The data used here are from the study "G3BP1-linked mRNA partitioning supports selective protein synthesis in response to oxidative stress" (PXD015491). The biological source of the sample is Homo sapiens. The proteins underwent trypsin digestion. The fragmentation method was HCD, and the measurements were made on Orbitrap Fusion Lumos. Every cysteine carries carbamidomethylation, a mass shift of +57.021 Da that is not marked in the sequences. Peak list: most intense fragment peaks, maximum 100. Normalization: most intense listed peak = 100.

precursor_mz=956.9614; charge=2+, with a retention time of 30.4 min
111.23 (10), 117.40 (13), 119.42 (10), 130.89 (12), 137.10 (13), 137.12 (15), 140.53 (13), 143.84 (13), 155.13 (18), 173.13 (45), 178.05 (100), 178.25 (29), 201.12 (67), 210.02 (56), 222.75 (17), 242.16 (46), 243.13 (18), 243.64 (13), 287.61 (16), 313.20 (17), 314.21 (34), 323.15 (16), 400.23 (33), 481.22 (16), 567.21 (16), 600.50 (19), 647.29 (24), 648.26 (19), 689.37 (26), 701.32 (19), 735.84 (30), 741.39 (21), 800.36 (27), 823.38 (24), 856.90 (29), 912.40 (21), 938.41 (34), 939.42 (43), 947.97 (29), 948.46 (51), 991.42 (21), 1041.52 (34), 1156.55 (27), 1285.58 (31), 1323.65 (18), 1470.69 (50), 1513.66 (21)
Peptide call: SLLEGQEDHYNNLSASK[Label:13C(6)15N(2)]
Match probability: 99%
Modified residues: a heavy SILAC label on K17
Elemental formula: C74[13C]6H125N21[15N]2O31
Theoretical neutral mass: 1911.9054 Da
Share of listed intensity explained: 37%
Bond coverage: 11 of 16
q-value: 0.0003
Matched peaks: 155.13 y1, 242.16 y2, 313.20 y3, 400.23 y4, 741.39 y7, 1041.52 y9, 1156.55 y10, 1285.58 y11, 735.84 y13(2+), 800.36 y14(2+), 856.90 y15(2+), 201.12 b2, 314.21 b3, 137.12 y1-H2O, 173.13 a2